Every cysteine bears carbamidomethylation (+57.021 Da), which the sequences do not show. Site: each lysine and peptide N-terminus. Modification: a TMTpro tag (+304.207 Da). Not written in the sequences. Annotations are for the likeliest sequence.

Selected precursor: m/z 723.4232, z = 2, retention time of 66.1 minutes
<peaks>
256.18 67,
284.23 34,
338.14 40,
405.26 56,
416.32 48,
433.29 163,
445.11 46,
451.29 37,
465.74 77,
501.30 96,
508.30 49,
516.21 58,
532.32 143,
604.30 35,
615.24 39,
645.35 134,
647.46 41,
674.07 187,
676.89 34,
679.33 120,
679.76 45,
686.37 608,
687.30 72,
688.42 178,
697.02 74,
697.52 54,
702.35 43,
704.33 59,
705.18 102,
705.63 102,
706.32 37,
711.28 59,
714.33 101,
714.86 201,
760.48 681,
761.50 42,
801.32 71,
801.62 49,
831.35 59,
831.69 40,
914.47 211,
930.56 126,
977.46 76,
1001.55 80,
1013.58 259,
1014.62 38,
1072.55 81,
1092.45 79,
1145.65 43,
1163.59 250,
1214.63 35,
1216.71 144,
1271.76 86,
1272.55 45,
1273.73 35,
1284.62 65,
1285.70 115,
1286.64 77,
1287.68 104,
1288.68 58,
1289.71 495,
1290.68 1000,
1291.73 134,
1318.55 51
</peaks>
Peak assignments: b4 = 760.48, y7 = 686.37, y10 = 1013.58, y9 = 914.47, b1 = 433.29, b2 = 532.32, b3 = 645.35, b6 = 930.56, precursor-H2O^2 = 714.33, b10 = 1271.76, b8 = 1072.55, b7 = 1001.55, y7 iso1 = 687.30, y8 = 801.32, b5 = 831.35, y5 = 516.21, a1 = 405.26, y4 = 445.11, b4 iso1 = 761.50, y10 iso1 = 1014.62
Suggested sequence: QVLDAVAAQAR
How sure: 99%
Runners-up: none in contention
Monoisotopic mass: 1444.8323 Da; Mass error: -0.3 ppm; Backbone bonds with an ion: 9 of 10; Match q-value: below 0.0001; Neutral mass: 1444.832 Da; Stretches of unproven order: Q9-A10

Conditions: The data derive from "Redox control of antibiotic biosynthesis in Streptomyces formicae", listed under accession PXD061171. The analysed material came from Streptomyces formicae. Conditions of this sample: material: whole-cell biomass; medium: SFM agar; time: 5 days growth. Protease used: trypsin. Mass spectrometer: Orbitrap Eclipse. Fragmentation method: CID. Fragment m/z values are accurate only to about 0.5.